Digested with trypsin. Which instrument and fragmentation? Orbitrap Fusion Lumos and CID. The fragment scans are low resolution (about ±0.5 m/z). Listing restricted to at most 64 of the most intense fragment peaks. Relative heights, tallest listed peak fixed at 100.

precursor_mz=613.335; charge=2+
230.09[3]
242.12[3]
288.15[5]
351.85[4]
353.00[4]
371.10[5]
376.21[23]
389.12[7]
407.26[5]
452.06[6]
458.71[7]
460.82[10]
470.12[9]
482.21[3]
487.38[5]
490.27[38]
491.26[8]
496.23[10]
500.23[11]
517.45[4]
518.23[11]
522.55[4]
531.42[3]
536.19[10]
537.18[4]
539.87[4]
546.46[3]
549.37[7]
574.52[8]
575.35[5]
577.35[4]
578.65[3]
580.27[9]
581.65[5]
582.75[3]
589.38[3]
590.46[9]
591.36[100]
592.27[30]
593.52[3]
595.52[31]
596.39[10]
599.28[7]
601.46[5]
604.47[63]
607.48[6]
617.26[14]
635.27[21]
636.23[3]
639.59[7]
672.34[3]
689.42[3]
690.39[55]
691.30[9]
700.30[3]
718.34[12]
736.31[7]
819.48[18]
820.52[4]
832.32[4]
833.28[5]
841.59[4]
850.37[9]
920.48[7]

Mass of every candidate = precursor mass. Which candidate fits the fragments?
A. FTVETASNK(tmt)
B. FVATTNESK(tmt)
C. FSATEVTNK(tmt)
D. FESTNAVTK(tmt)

It's C: FSATEVTNK(tmt).

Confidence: high, 99%
Annotation: y3 at 591.36, precursor-18^2 at 604.47, y4 at 690.39, y2 at 490.27, y3 isotope at 592.27, y1 at 376.21, b6 at 635.27, y5 at 819.48, b6-18 at 617.26, b7-18 at 718.34, b5-18 at 518.23, y7^2 at 496.23, b5 at 536.19, y6^2 at 460.82, y4 isotope at 691.30, b8 at 850.37, y2 isotope at 491.26, b4-18 at 389.12, y6 at 920.48, b7 at 736.31, b8-17 at 833.28, b3-18 at 288.15, b4 at 407.26, y5 isotope at 820.52, b5 isotope at 537.18, b8-18 at 832.32, b6 isotope at 636.23, y4-18 at 672.34